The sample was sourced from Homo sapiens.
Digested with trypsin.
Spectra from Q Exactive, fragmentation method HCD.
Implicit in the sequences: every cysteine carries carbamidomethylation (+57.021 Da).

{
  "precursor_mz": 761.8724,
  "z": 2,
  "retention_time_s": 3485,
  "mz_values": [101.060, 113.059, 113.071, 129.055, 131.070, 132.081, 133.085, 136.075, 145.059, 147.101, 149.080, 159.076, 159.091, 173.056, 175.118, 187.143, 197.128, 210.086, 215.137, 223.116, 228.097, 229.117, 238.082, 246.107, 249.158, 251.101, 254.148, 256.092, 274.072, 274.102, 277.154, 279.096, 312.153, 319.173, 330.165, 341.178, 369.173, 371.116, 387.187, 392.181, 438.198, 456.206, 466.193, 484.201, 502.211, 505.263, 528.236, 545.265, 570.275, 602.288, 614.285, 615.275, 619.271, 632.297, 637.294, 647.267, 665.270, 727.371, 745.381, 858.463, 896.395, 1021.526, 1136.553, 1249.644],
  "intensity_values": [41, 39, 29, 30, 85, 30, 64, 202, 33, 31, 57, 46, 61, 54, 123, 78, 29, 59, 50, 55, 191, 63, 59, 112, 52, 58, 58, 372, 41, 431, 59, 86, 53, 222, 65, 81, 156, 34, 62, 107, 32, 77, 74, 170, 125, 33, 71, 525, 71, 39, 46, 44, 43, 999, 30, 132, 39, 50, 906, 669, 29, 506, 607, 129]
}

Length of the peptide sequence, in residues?
14 residues.

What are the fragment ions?
y1 +R 175.118 | y3 +GS 319.173 | y5 +PE 545.265 | y6 +S 632.297 | y7 +L 745.381 | y8 +L 858.463 | y9 +Y 1021.526 | y10 +D 1136.553 | y11 +L 1249.644 | b2 +DG 173.056 | b3 +T 274.102 | b4 +L 387.187 | b5 +D 502.211 | b6 +Y 665.270 | y5-NH3 528.236 | y6-H2O 614.285 | y6-NH3 615.275 | y7-H2O 727.371 | b3-H2O 256.092 | b4-H2O 369.173 | b5-H2O 484.201 | b6-H2O 647.267 | a2 145.059 | a3 246.107 | int. GT 159.076 | int. TL-CO 187.143 | int. TL-H2O 197.128 | int. TL 215.137 | int. LD 229.117 | int. YL-CO 249.158 | int. DY-CO 251.101 | int. YL 277.154 | int. DY 279.096 | int. TLD-H2O 312.153 | int. TLD 330.165 | int. LDY 392.181 | int. LDYL 505.263 | immonium Y 136.075

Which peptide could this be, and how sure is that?
DGTLDYLLSPEGSR
Assignment confidence: confident, 99%
Other candidates: none

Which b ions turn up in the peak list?
b2, b3, b4, b5 and b6.